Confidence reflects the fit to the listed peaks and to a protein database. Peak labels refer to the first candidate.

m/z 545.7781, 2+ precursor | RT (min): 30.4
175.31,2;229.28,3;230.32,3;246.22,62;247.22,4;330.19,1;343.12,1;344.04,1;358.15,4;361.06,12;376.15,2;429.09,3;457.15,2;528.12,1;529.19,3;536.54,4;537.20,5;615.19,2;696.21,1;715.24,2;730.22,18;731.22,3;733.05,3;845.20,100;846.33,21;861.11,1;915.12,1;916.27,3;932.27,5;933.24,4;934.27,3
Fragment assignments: 845.20 (b5); 246.22 (y2); 846.33 (b5 13C); 730.22 (b4); 361.06 (y3); 536.54 (p-H2O²⁺); 358.15 (b1); 733.05 (y6); 731.22 (b4 13C); 429.09 (b2); 916.27 (b6); 615.19 (b3)
Possible peptides:
1) (tmt)-QAWDDAR: firm, 99%
Backbone bonds with an ion: 6 of 6; Protein match: ATP-dependent RNA helicase A (DHX9, Q08211); Location: 923-929; Taxon: Homo sapiens; Order taken from the database: none

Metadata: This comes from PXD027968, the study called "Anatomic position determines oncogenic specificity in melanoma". This one is from Homo sapiens. Protease: trypsin. Instrument and fragmentation method: Orbitrap Fusion Lumos, CID. Fragment tolerance: 0.5 m/z.